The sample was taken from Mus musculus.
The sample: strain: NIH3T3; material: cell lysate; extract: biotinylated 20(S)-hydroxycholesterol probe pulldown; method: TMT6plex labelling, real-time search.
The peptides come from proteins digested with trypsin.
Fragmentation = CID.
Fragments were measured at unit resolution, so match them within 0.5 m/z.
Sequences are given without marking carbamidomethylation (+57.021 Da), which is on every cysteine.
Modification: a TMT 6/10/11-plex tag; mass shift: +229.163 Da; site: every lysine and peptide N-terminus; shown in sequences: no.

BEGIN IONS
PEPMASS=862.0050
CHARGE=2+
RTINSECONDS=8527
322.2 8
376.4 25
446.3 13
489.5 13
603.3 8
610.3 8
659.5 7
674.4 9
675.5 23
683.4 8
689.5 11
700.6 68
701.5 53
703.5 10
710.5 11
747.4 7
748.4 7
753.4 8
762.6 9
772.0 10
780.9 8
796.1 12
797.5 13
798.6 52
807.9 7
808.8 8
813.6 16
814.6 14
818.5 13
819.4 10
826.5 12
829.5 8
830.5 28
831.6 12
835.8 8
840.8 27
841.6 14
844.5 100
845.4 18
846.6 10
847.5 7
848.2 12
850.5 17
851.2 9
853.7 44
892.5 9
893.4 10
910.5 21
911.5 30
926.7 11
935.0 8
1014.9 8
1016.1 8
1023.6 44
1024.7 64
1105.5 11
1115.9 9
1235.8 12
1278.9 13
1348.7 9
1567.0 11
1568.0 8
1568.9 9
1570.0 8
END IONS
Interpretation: SEYTSLLPNLK (prob. 0.99)
Explained intensity: 23% | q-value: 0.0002 | Protein: Low-density lipoprotein receptor (Ldlr, P35951) | Protein positions: 418-428 | Species: Mus musculus | Residues the ladder does not order: S1-E2, Y3-T4
Fragment matches: 376.4 = y1, 489.5 = y2, 603.3 = y3, 700.6 = y4, 813.6 = y5, 926.7 = y6, 446.3 = b2, 710.5 = b4, 797.5 = b5, 910.5 = b6, 1023.6 = b7, 892.5 = b6-H2O